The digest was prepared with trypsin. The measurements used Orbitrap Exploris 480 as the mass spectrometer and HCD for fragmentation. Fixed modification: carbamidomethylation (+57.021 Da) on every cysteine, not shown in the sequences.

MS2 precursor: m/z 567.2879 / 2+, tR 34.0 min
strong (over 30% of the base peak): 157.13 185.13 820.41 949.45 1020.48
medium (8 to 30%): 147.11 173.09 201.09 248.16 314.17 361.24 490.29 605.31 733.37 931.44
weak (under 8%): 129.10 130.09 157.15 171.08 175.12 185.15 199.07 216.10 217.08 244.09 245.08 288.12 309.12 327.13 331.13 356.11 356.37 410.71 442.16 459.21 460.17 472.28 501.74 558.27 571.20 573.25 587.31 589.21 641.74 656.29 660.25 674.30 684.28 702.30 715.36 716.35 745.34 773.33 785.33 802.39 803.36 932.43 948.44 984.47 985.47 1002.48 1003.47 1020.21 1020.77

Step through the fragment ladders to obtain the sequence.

A precursor at m/z 567.2879 with charge 2+ means a neutral mass of 1132.561 Da.

Starting from water plus a proton (19.018), the y series reads from the C-terminus:
y1 147.11: +128.09 = K
y2 248.16: +101.05 = T
y3 361.24: +113.08 = L/I
y4 490.29: +129.05 = E
y5 605.31: +115.02 = D
y6 733.37: +128.06 = Q
y7 820.41: +87.04 = S
y8 949.45: +129.04 = E
y9 1020.48: +71.03 = A
From the final y ion to the full peptide (MH+): 113.09 = L/I

b series, read from the N-terminus, starting from a proton (1.007):
b2 185.13: +184.12 = maybe A + L/I; order not shown
b3 314.17: +129.04 = E
b 773.33: +459.16 = an unresolved gap
MH+ less water exceeds the last b ion by 342.23, corresponding to an unresolved gap

With a calculated mass of 1132.561 Da, IAESQDELTK is the matched peptide. The mass differences alone cannot distinguish L from I.

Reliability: 0.99
Interpreted peaks: {"949.45": "y8", "1020.48": "y9", "157.13": "a2", "185.13": "b2", "820.41": "y7", "605.31": "y5", "931.44": "y8-18", "248.16": "y2", "490.29": "y4", "361.24": "y3", "733.37": "y6", "147.11": "y1", "201.09": "int. AE", "314.17": "b3", "173.09": "int. AE-28", "932.43": "y8-17", "460.17": "int. ESQD", "1002.48": "y9-18", "716.35": "y6-17", "199.07": "int. ES-18", "129.10": "y1-18", "130.09": "y1-17", "331.13": "int. SQD", "216.10": "int. SQ", "802.39": "y7-18", "501.74": "y9-18^2", "245.08": "int. DE", "410.71": "y7^2", "217.08": "int. ES", "459.21": "int. DELT", "1003.47": "y9-17", "288.12": "int. AES", "472.28": "y4-18", "773.33": "b7", "587.31": "y5-18", "244.09": "int. QD", "715.36": "y6-18"}